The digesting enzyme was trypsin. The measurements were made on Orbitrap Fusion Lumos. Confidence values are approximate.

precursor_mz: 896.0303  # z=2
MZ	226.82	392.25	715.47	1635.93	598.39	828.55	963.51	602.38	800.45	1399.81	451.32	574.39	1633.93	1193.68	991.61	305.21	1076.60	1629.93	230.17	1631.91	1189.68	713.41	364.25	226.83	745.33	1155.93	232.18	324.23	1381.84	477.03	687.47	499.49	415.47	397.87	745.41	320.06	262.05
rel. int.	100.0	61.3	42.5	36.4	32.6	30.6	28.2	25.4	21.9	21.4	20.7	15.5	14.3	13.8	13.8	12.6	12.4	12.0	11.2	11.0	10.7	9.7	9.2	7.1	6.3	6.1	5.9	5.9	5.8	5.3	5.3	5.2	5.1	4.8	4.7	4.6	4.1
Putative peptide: [+304.2071]-SPILLYSDFK[+304.2071]
Estimated confidence: 0.99
Formula: C73[13C]14H137N13[15N]4O22 | Matched intensity: 61% | Bonds covered: 8 of 9 | Neutral mass: 1790.046 Da | Order taken from the database: P2-I3
Peak annotations:
- b1, 392.25
- b4, 715.47
- y2, 598.39
- b5, 828.55
- y5, 963.51
- b3, 602.38
- y4, 800.45
- y9, 1399.81
- y1, 451.32
- a3, 574.39
- b8, 1193.68
- b6, 991.61
- whole tag, 305.21
- y6, 1076.60
- y7, 1189.68
- y3, 713.41
- a1, 364.25
- internal PIL, 324.23
- a4, 687.47